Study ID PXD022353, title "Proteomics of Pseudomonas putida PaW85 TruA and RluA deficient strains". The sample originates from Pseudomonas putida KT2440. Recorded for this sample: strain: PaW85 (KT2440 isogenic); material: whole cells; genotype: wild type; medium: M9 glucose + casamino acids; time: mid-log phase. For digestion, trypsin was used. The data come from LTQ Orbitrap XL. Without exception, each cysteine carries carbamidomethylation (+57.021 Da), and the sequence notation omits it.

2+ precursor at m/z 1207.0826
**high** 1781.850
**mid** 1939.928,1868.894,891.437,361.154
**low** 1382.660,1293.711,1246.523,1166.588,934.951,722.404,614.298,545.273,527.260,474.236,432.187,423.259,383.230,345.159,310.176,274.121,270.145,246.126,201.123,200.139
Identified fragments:
* 310.18 = y2
* 423.26 = y3
* 722.40 = y6
* 1781.85 = y17
* 891.44 = y17(2+)
* 1868.89 = y18
* 934.95 = y18(2+)
* 1939.93 = y19
* 201.12 = b2
* 361.15 = b3
* 474.24 = b4
* 545.27 = b5
* 527.26 = b5-18
* 614.30 = b6-18
* 246.13 = internal-CI-28
* 274.12 = internal-CI
* 345.16 = internal-CIA
* 432.19 = internal-CIAS
Likeliest peptide: TVCIASPGGTSSEAMEIADIIYK, probability 0.90
Theoretical neutral mass: 2412.1553 Da
Protein: Uncharacterized protein (PP_5494, A0A140FW49)
Position in protein: 20-42
Species: Pseudomonas putida
Order taken from the database: T1-V2, P7-I17, A18-I20, Y22-K23